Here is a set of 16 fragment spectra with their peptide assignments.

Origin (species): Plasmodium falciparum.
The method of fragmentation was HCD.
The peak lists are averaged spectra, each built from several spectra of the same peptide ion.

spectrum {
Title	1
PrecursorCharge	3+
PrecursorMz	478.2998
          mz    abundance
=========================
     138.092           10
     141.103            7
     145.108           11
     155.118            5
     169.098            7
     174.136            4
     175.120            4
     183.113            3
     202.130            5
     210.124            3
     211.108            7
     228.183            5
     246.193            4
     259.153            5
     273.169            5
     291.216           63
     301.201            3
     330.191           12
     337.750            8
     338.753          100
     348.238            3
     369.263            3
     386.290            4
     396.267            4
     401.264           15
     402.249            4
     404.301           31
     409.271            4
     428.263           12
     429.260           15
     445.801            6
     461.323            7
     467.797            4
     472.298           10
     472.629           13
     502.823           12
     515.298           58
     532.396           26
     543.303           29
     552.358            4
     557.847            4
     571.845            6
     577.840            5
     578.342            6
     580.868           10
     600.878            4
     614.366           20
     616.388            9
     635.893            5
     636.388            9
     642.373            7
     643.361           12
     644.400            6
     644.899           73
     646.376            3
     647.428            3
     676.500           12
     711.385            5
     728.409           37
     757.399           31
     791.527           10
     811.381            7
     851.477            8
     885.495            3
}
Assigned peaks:
291.216	y1 +K(itraq4)
404.301	y2 +I
676.500	y3 +K(itraq4)
338.753	y3^2+
791.527	y4 +D
396.267	y4^2+
445.801	y5^2+ +V
502.823	y6^2+ +N
552.358	y7^2+ +V
580.868	y8^2+ +G
616.388	y9^2+ +A
202.130	b1 +(itraq4)-G
273.169	b2 +A
330.191	b3 +G
429.260	b4 +V
543.303	b5 +N
642.373	b6 +V
757.399	b7 +D
515.298	b8^2+ +K(itraq4)
571.845	b9^2+ +I
386.290	y2-18
174.136	a1
401.264	a4
472.298	parent-18^3+
472.629	parent-17^3+
145.108	intact tag
Proposed peptides:
1. (itraq4)-GAGVNVDK(itraq4)IK(itraq4) (99%)
Order not shown by the fragments: none

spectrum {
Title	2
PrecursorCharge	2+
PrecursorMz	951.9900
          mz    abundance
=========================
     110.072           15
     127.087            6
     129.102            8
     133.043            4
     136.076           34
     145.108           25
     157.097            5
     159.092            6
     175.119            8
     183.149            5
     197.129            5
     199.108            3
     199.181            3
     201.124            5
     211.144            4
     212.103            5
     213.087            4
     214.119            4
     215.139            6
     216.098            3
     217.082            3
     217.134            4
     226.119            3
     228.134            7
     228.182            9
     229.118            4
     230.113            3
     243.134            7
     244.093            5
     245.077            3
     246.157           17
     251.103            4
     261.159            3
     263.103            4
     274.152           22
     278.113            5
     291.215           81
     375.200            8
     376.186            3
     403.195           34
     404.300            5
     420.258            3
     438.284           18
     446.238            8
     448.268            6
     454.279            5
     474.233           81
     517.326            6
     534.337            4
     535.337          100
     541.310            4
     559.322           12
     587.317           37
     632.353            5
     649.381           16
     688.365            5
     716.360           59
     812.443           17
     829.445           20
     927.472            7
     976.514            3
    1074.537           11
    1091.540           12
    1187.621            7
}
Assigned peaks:
291.215	y1 +K(itraq4)
438.284	y2 +F
535.337	y3 +P
649.381	y4 +N
812.443	y5 +Y
927.472	y6 +D
1074.537	y7 +F
1187.621	y8 +L
274.152	b1 +(itraq4)-E
403.195	b2 +E
474.233	b3 +A
587.317	b4 +L
716.360	b5 +E
829.445	b6 +L
976.514	b7 +F
1091.540	b8 +D
517.326	y3-18
632.353	y4-17
246.157	a1
375.200	a2
446.238	a3
559.322	a4
688.365	a5
212.103	NP internal
215.139	LE-28 internal
243.134	LE internal
261.159	LF internal
263.103	FD internal
278.113	YN internal
376.186	LFD internal
136.076	imm. Y
145.108	intact tag
Proposed peptides:
1. (itraq4)-EEALELFDYNPFK(itraq4) (99%)
Order not shown by the fragments: none

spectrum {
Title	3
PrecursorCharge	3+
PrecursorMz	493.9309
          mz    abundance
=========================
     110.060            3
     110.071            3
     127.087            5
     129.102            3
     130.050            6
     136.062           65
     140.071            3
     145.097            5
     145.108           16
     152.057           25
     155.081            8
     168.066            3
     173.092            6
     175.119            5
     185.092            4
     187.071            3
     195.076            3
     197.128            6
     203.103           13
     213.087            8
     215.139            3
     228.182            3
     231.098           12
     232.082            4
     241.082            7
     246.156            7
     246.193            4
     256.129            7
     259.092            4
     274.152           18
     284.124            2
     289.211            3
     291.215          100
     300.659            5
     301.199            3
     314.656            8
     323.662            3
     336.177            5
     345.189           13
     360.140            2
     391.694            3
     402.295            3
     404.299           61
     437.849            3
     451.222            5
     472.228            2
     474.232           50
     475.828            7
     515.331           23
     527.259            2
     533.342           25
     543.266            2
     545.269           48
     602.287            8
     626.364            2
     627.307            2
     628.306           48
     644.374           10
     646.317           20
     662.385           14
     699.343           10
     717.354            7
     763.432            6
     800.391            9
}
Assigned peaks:
291.215	y1 +K(itraq4)
404.299	y2 +L
533.342	y3 +E
662.385	y4 +E
763.432	y5 +T
274.152	b1 +(itraq4)-E
345.189	b2 +A
474.232	b3 +E
545.269	b4 +A
646.317	b5 +T
717.354	b6 +A
515.331	y3-18
644.374	y4-18
527.259	b4-18
628.306	b5-18
699.343	b6-18
800.391	b7-18
246.156	a1
145.097	AT-28 internal
155.081	AT-18 internal
173.092	AT internal
203.103	TE-28 internal
213.087	TE-18 internal
231.098	TE internal
241.082	EE-18 internal
259.092	EE internal
360.140	TEE internal
145.108	intact tag
Proposed peptides:
1. (itraq4)-EAEATATEELK(itraq4) (99%)
Order not shown by the fragments: none

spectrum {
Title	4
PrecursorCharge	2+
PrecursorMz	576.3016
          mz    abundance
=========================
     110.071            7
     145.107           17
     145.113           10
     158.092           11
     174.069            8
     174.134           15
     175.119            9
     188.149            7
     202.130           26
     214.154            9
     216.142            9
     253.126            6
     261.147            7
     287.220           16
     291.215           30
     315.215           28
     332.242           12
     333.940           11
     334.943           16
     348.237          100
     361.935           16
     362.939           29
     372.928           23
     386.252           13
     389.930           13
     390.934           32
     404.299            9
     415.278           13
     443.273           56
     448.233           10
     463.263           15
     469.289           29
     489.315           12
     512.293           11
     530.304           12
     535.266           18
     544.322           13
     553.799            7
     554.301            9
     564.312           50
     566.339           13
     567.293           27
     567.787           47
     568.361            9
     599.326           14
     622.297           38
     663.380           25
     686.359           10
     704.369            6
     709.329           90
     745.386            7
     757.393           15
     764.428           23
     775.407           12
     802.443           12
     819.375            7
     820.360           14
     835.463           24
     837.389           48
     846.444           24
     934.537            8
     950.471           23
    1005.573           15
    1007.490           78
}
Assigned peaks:
175.119	y1 +R
448.233	y4 +AAM
535.266	y5 +S
622.297	y6 +S
709.329	y7 +S
837.389	y8 +Q
950.471	y9 +L
202.130	b1 +(itraq4)-G
315.215	b2 +L
443.273	b3 +Q
530.304	b4 +S
704.369	b6 +SS
775.407	b7 +A
846.444	b8 +A
158.092	y1-17
819.375	y8-18
820.360	y8-17
512.293	b4-18
599.326	b5-18
686.359	b6-18
757.393	b7-18
174.134	a1
287.220	a2
415.278	a3
567.293	parent-18^2+
567.787	parent-17^2+
145.107	intact tag
Proposed peptides:
1. (itraq4)-GLQSSSAAMR (99%)
Order not shown by the fragments: none

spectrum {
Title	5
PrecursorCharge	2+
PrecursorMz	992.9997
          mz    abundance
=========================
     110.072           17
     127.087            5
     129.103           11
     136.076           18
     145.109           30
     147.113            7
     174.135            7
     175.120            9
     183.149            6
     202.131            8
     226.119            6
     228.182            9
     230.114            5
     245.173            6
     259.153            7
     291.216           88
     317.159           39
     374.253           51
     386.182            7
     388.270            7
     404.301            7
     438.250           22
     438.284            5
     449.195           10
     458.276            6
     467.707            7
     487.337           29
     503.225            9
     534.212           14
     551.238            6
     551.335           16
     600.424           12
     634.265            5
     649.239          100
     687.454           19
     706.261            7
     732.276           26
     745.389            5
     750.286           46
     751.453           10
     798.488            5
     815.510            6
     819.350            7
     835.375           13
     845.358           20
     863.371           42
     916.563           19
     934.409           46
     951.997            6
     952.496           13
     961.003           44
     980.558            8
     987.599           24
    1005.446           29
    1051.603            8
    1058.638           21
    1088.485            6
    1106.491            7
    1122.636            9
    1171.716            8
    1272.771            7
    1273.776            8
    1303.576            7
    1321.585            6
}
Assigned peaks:
291.216	y1 +K(itraq4)
438.250	y2 +M(ox)
551.335	y3 +L
751.453	y5 +SL
980.558	y7 +TQ
1051.603	y8 +A
1122.636	y9 +A
202.131	b1 +(itraq4)-G
317.159	b2 +D
534.212	b4 +C(cam)G
649.239	b5 +D
750.286	b6 +T
863.371	b7 +L
934.409	b8 +A
1005.446	b9 +A
1106.491	b10 +T
1321.585	b12 +QS
374.253	y2-64
487.337	y3-64
600.424	y4-64
687.454	y5-64
815.510	y6-64
916.563	y7-64
987.599	y8-64
1058.638	y9-64
1171.716	y10-64
1272.771	y11-64
732.276	b6-18
845.358	b7-18
1088.485	b10-18
1303.576	b12-18
174.135	a1
449.195	a3
835.375	a7
961.003	parent-64^2+
230.114	TQ internal
145.109	intact tag
1273.776	y11-64 isotope
Proposed peptides:
1. (itraq4)-GDC(cam)GDTLAATQSLLM(ox)K(itraq4) (99%)
Order not shown by the fragments: C3-G4

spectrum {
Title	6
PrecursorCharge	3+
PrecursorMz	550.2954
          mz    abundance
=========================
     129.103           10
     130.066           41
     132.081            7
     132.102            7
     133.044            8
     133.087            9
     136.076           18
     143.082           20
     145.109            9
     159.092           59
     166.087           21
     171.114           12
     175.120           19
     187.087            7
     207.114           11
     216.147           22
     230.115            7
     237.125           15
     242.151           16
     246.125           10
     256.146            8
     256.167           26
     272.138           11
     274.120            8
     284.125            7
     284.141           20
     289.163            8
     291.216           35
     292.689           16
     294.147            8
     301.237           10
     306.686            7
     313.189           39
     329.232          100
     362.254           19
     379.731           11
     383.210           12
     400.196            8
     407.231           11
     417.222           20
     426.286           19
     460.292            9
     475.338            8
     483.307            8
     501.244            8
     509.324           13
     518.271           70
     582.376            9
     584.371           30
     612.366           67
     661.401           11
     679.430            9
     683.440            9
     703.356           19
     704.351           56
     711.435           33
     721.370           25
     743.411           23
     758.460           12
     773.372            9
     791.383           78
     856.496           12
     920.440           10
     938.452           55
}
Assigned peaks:
175.120	y1 +R
289.163	y2 +N
417.222	y3 +Q
518.271	y4 +T
704.351	y5 +W
791.383	y6 +S
938.452	y7 +F
216.147	b1 +(itraq4)-A
329.232	b2 +I
426.286	b3 +P
612.366	b4 +W
711.435	b5 +V
272.138	y2-17
400.196	y3-17
501.244	y4-17
773.372	y6-18
920.440	y7-18
301.237	a2
584.371	a4
683.440	a5
230.115	TQ internal
246.125	SW-28 internal
256.146	PW-28 internal
274.120	SW internal
284.141	PW internal
383.210	PWV internal
159.092	imm. W
145.109	intact tag
Proposed peptides:
1. (itraq4)-AIPWVFSWTQNR (99%)
Order not shown by the fragments: none

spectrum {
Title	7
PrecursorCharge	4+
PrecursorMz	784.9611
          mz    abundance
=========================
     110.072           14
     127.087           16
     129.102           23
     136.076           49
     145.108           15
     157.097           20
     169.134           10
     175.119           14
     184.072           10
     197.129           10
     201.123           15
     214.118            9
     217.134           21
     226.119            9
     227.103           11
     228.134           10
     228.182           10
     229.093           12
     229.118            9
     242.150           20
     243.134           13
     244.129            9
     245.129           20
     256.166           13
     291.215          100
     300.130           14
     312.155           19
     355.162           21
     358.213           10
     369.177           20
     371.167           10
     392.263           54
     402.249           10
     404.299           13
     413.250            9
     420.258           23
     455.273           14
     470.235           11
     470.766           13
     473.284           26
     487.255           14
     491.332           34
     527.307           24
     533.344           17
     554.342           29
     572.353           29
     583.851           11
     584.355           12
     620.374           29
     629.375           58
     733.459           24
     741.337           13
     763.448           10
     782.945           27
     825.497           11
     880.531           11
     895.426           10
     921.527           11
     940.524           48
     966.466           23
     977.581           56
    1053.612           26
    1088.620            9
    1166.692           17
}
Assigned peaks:
291.215	y1 +K(itraq4)
392.263	y2 +T
491.332	y3 +V
620.374	y4 +E
733.459	y5 +L
880.531	y6 +F
977.581	y7 +P
473.284	b4
572.353	b5 +V
629.375	b6 +G
825.497	b8 +PV
940.524	b9 +D
1053.612	b10 +L
1166.692	b11 +L
1088.620	y8-17
455.273	b4-18
554.342	b5-18
129.102	VG-28 internal
157.097	VG internal
169.134	PV-28 internal
197.129	PV internal
201.123	VT internal
214.118	VN internal
217.134	PF-28 internal
226.119	QP internal
229.093	NN internal
229.118	DL internal
242.150	LQ internal
243.134	LE internal
244.129	GSV internal
245.129	PF internal
300.130	NNA internal
312.155	PVD internal
358.213	PFL internal
369.177	GPVD internal
371.167	NNAA internal
487.255	PFLE internal
145.108	intact tag
Proposed peptides:
1. (itraq4)-ALGSVGPVDLLVNNAAVALLQPFLEVTK(itraq4) (99%)
Order not shown by the fragments: A1-S4, P7-V8, V12-Q21

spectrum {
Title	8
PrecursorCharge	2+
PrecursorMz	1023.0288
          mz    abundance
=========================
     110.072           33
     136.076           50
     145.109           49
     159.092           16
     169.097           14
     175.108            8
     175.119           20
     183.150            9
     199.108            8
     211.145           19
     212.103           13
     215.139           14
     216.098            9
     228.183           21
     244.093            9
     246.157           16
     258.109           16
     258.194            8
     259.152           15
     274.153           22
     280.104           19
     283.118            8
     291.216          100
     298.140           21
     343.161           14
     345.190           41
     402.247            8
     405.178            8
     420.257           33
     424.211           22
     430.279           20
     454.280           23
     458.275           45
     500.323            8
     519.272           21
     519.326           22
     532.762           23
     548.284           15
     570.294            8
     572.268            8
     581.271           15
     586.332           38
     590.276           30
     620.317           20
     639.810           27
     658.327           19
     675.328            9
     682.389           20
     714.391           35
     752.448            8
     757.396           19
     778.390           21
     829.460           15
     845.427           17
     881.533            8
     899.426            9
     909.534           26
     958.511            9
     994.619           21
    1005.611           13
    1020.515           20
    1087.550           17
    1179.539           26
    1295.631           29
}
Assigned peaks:
291.216	y1 +K(itraq4)
420.257	y2 +E
519.326	y3 +V
682.389	y4 +Y
829.460	y5 +F
274.153	b1 +(itraq4)-E
345.190	b2 +A
458.275	b3 +L
586.332	b4 +Q
714.391	b5 +Q
845.427	b6 +M
958.511	b7 +I
1087.550	b8 +E
402.247	y2-18
246.157	a1
430.279	a3
136.076	imm. Y
145.109	intact tag
Proposed peptides:
1. (itraq4)-EALQQMIEEFYVEK(itraq4) (99%)
Order not shown by the fragments: none

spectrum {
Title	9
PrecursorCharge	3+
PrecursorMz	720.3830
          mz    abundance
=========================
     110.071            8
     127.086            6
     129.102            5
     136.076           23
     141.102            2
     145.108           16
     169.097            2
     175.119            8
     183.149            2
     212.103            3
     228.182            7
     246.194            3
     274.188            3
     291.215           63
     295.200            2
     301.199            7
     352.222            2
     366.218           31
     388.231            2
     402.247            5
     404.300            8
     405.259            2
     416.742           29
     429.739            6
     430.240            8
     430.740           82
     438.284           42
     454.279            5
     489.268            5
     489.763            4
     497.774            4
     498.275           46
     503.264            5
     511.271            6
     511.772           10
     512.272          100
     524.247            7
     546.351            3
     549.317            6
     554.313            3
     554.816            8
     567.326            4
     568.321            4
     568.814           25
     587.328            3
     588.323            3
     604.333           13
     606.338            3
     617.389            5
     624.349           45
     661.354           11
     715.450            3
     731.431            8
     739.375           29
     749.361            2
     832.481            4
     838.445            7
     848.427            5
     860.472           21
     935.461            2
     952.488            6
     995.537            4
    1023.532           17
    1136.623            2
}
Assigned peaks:
291.215	y1 +K(itraq4)
438.284	y2 +F
567.326	y3 +E
624.349	y4 +G
739.375	y5 +D
838.445	y6 +V
952.488	y7 +N
546.351	b2 +(itraq4)-EK(itraq4)
617.389	b3 +A
731.431	b4 +N
366.218	b4^2+
860.472	b5 +E
430.740	b5^2+
1023.532	b6 +Y
512.272	b6^2+
1136.623	b7 +I
568.814	b7^2+
604.333	b8^2+ +A
661.354	b9^2+ +N
274.188	y1-17
549.317	y3-18
606.338	y4-18
935.461	y7-17
503.264	b6-18^2+
832.481	a5
995.537	a6
587.328	K(itraq4)ANE internal
136.076	imm. Y
145.108	intact tag
Proposed peptides:
1. (itraq4)-EK(itraq4)ANEYIANVDGEFK(itraq4) (99%)
Taxon: Plasmodium falciparum
Order not shown by the fragments: E1-K2

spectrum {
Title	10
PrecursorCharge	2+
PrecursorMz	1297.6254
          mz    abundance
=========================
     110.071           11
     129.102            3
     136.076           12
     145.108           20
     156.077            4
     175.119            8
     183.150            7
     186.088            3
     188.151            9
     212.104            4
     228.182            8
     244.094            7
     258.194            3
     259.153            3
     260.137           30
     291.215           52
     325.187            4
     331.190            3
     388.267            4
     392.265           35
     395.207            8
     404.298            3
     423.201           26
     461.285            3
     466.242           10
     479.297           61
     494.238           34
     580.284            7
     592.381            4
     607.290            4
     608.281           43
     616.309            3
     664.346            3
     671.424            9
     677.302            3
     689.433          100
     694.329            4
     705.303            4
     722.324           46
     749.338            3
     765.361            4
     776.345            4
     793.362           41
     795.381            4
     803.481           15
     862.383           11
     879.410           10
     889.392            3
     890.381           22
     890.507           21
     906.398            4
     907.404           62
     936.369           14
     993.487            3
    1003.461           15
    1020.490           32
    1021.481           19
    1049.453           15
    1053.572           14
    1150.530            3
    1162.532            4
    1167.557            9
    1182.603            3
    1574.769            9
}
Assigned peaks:
291.215	y1 +K(itraq4)
392.265	y2 +T
479.297	y3 +S
592.381	y4 +L
689.433	y5 +P
803.481	y6 +N
890.507	y7 +S
1053.572	y8 +Y
1574.769	y12
260.137	b1 +(itraq4)-D
423.201	b2 +Y
494.238	b3 +A
608.281	b4 +N
722.324	b5 +N
793.362	b6 +A
907.404	b7 +N
1020.490	b8 +I
1167.557	b9 +F
461.285	y3-18
671.424	y5-18
705.303	b5-17
889.392	b7-18
890.381	b7-17
1003.461	b8-17
1150.530	b9-17
395.207	a2
466.242	a3
580.284	a4
694.329	a5
765.361	a6
879.410	a7
186.088	AN internal
212.104	NP internal
244.094	NE internal
325.187	NPL internal
136.076	imm. Y
145.108	intact tag
1021.481	b8 isotope
Proposed peptides:
1. (itraq4)-DYANNANIFMNEYSNPLSTK(itraq4) (99%)
Order not shown by the fragments: M10-E12

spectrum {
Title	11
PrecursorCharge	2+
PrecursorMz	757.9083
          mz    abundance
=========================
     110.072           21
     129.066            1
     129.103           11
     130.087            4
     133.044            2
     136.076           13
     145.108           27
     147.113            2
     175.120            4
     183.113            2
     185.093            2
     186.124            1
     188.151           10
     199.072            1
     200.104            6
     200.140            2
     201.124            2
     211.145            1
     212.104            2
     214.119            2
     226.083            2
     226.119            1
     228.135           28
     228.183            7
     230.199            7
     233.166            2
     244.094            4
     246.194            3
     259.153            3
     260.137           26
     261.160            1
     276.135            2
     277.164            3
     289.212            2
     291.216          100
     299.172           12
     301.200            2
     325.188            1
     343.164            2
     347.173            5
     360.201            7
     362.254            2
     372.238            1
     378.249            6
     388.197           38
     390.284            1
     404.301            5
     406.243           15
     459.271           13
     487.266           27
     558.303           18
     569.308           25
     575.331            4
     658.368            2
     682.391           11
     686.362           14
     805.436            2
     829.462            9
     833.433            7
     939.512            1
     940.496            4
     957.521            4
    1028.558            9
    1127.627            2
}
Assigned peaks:
291.216	y1 +K(itraq4)
406.243	y2 +D
569.308	y3 +Y
682.391	y4 +I
829.462	y5 +F
957.521	y6 +Q
1028.558	y7 +A
1127.627	y8 +V
260.137	b1 +(itraq4)-D
388.197	b2 +Q
487.266	b3 +V
558.303	b4 +A
686.362	b5 +Q
833.433	b6 +F
939.512	y6-18
940.496	y6-17
360.201	a2
459.271	a3
658.368	a5
805.436	a6
200.104	AQ internal
200.140	QV-28 internal
228.135	QV internal
233.166	FI-28 internal
261.160	FI internal
276.135	QF internal
299.172	QVA internal
347.173	AQF internal
136.076	imm. Y
145.108	intact tag
Proposed peptides:
1. (itraq4)-DQVAQFIYDK(itraq4) (99%)
Order not shown by the fragments: none

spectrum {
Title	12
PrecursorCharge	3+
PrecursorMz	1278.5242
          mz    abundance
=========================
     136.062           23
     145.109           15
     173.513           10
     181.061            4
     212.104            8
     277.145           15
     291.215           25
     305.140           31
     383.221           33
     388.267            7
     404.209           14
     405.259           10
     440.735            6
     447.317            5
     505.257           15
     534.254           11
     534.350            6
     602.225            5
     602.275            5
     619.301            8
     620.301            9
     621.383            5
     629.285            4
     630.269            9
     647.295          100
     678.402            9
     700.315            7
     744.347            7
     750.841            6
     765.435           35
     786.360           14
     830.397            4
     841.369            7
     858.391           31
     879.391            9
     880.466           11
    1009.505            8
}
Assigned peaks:
291.215	y1 +K(itraq4)
447.317	y2 +R
534.350	y3 +S
621.383	y4 +S
678.402	y5 +G
765.435	y6 +S
383.221	y6^2+
880.466	y7 +D
440.735	y7^2+
1009.505	y8 +E
505.257	y8^2+
620.301	y10^2+ +TE
700.315	y11^2+ +C(cam)
750.841	y12^2+ +T
786.360	y13^2+ +A
879.391	y15^2+ +AD
305.140	b1 +(itraq4)-C(cam)
404.209	b2 +V
647.295	b4 +EN
744.347	b5 +P
858.391	b6 +N
629.285	b4-18
630.269	b4-17
841.369	b6-17
277.145	a1
619.301	a4
830.397	a6
212.104	NP internal
602.225	PTC(cam)NE internal
145.109	intact tag
Proposed peptides:
1. (itraq4)-C(cam)VENPNPTC(cam)NENNGGC(cam)DADATC(cam)TEEDSGSSRK(itraq4) (99%)
Taxon: Plasmodium falciparum
Order not shown by the fragments: E3-N4, P7-D17, A18-D19, T23-E24

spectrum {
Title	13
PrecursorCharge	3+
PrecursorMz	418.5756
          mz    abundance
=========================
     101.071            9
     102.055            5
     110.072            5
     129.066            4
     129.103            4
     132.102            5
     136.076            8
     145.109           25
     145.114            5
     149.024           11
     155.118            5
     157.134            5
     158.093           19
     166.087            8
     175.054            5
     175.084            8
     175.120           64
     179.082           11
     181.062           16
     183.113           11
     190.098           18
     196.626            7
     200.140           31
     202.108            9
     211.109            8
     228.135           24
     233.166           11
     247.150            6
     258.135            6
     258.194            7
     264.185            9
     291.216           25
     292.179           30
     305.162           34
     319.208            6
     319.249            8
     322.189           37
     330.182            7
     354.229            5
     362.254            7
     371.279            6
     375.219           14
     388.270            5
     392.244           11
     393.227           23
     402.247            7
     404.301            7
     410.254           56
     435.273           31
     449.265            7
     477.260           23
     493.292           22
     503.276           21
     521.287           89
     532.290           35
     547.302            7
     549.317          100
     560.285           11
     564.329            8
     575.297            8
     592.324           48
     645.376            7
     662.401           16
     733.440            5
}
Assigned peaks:
175.120	y1 +R
322.189	y2 +F
435.273	y3 +L
549.317	y4 +N
662.401	y5 +L
733.440	y6 +A
292.179	b1 +(itraq4)-F
393.227	b2 +T
521.287	b3 +Q
592.324	b4 +A
158.093	y1-17
305.162	y2-17
532.290	y4-17
645.376	y5-17
375.219	b2-18
503.276	b3-18
575.297	b4-17
264.185	a1
493.292	a3
564.329	a4
200.140	LN-28 internal
228.135	LN internal
101.071	imm. Q
145.109	intact tag
Proposed peptides:
1. (itraq4)-FTQALNLFR (99%)
Order not shown by the fragments: none

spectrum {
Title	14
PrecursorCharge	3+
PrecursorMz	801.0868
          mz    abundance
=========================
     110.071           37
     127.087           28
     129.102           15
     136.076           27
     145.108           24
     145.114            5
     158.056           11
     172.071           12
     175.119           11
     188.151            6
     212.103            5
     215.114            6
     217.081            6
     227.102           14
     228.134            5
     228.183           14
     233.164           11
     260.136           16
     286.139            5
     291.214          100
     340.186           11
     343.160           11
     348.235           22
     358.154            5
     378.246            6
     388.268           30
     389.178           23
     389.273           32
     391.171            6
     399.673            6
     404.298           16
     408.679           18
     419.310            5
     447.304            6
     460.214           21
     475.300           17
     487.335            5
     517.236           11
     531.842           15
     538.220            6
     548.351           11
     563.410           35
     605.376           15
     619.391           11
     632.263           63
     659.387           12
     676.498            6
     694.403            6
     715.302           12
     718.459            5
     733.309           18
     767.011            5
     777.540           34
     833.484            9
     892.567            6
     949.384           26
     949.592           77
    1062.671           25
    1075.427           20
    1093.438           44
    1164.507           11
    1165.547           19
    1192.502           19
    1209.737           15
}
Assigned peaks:
291.214	y1 +K(itraq4)
563.410	y2 +K(itraq4)
676.498	y3 +L
777.540	y4 +T
389.273	y4^2+
892.567	y5 +D
949.592	y6 +G
475.300	y6^2+
1062.671	y7 +I
531.842	y7^2+
1209.737	y8 +F
605.376	y8^2+
260.136	b1 +(itraq4)-D
389.178	b2 +E
460.214	b3 +A
517.236	b4 +G
632.263	b5 +D
733.309	b6 +T
949.384	b8 +TD
1093.438	b10 +SG
1192.502	b11 +V
715.302	b6-18
1075.427	b10-18
1164.507	a11
217.081	DT internal
286.139	IGD internal
487.335	TLK(itraq4) internal
145.108	intact tag
Proposed peptides:
1. (itraq4)-DEAGDTTDSGVFIGDTLK(itraq4)K(itraq4) (99%)
Order not shown by the fragments: T7-D8, S9-G10

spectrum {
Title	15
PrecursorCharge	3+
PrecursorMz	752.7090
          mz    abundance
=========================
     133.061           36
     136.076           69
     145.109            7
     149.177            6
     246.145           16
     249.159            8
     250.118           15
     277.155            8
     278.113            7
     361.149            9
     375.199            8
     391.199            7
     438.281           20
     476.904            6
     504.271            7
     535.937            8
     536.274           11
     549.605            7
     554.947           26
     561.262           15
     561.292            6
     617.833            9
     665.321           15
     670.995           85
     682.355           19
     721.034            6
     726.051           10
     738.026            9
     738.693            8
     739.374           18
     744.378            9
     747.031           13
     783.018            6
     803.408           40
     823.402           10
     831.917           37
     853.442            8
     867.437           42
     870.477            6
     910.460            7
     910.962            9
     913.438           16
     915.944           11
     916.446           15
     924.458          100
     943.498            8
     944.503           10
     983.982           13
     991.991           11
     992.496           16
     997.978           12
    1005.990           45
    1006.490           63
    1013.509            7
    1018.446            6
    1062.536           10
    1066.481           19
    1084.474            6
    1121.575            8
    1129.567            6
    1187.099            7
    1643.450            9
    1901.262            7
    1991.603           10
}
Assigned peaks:
133.061	y1 +N
246.145	y2 +L
991.991	y17^2+
870.477	b6
504.271	b7^2+ +H
1121.575	b8 +N
561.292	b8^2+
617.833	b9^2+ +I
682.355	b10^2+ +E
739.374	b11^2+ +N
803.408	b12^2+ +Q
831.917	b13^2+ +G
867.437	b14^2+ +A
924.458	b15^2+ +N
1005.990	b16^2+ +Y
1062.536	b17^2+ +L
391.199	y3-18
853.442	b6-17
823.402	b13-17^2+
915.944	b15-17^2+
747.031	parent-17^3+
249.159	YL-28 internal
250.118	NY-28 internal
277.155	YL internal
278.113	NY internal
136.076	imm. Y
145.109	intact tag
916.446	b15-17^2+ isotope
992.496	y17^2+ isotope
1006.490	b16^2+ isotope
Proposed peptides:
1. (itraq4)-EQIVQQHNIENQGANYLN (99%)
Order not shown by the fragments: Q2-Q6

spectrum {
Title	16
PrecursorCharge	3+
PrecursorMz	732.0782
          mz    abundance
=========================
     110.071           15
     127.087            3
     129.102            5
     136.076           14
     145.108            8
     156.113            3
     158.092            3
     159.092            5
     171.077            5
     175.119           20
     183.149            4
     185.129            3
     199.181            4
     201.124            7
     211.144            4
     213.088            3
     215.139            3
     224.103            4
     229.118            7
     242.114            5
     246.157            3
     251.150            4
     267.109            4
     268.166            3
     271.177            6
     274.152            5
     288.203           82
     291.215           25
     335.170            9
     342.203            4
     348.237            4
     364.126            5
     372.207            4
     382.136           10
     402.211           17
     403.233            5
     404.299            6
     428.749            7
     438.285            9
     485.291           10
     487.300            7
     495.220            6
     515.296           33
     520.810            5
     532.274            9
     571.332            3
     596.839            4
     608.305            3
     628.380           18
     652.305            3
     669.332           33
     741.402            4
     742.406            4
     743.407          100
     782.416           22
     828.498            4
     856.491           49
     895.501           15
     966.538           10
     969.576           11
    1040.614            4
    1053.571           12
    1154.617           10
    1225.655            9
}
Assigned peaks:
175.119	y1 +R
288.203	y2 +I
403.233	y3 +D
532.274	y4 +E
669.332	y5 +H
335.170	y5^2+
782.416	y6 +I
895.501	y7 +L
966.538	y8 +A
1053.571	y9 +S
1154.617	y10 +T
1225.655	y11 +A
274.152	b1 +(itraq4)-E
402.211	b2 +Q
515.296	b3 +L
628.380	b4 +I
743.407	b5 +D
856.491	b6 +I
969.576	b7 +L
1040.614	b8 +A
158.092	y1-17
271.177	y2-17
652.305	y5-17
246.157	a1
487.300	a3
828.498	a6
185.129	LA internal
201.124	ID-28 internal
229.118	ID internal
251.150	IH internal
267.109	HE internal
342.203	LID internal
364.126	HED-18 internal
382.136	HED internal
495.220	IHED internal
110.071	imm. H
145.108	intact tag
Proposed peptides:
1. (itraq4)-EQLIDILATSALIHEDIR (99%)
Order not shown by the fragments: none